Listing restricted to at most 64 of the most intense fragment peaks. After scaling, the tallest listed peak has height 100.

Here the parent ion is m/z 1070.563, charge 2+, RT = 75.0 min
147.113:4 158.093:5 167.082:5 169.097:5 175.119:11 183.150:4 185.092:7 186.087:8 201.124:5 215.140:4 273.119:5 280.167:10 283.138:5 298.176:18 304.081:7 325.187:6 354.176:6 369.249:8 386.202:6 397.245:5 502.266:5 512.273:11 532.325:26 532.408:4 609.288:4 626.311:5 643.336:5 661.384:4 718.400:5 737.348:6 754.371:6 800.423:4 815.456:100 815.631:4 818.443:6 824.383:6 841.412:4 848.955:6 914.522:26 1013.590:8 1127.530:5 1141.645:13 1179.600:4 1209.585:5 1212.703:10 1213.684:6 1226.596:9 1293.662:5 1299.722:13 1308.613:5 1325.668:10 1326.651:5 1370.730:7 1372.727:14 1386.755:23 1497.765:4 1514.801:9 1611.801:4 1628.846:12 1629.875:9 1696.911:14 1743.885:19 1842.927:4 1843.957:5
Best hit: PSLVDNQSSAQVVPWPFIR - near certain
Elemental formula: C98H150N26O28
Monoisotopic mass: 2139.1113 Da
Intensity explained: 72%
Bonds covered: 15 of 18
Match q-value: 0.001
Residues whose order the peaks leave open: P1-S2, P16-I18
Fragment assignments: [(175.119, "y1"), (532.325, "y4"), (718.400, "y5"), (815.456, "y6"), (914.522, "y7"), (1013.590, "y8"), (1141.645, "y9"), (1212.703, "y10"), (1299.722, "y11"), (1386.755, "y12"), (1514.801, "y13"), (1628.846, "y14"), (1743.885, "y15"), (1842.927, "y16"), (185.092, "b2"), (298.176, "b3"), (397.245, "b4"), (512.273, "b5"), (626.311, "b6"), (754.371, "b7"), (841.412, "b8"), (1127.530, "b11"), (1226.596, "b12"), (1325.668, "b13"), (158.093, "y1-NH3"), (1497.765, "y13-NH3"), (1611.801, "y14-NH3"), (167.082, "b2-H2O"), (280.167, "b3-H2O"), (609.288, "b6-NH3"), (737.348, "b7-NH3"), (824.383, "b8-NH3"), (1209.585, "b12-NH3"), (369.249, "a4"), (201.124, "internal-SL"), (386.202, "internal-SAQV")]

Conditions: The sample derives from Maribacter sp. MAR_2009_72. Sample conditions: strain: MAR_2009_72 (DSM 29384); material: cells; medium: HaHa_100V with 0.3 g/L casamino acids; treatment: galactose; dose: 2 g/L; time: harvest at OD600 0.25. Peptides were produced with trypsin as the protease. Note that the data were acquired on Q Exactive HF with HCD fragmentation.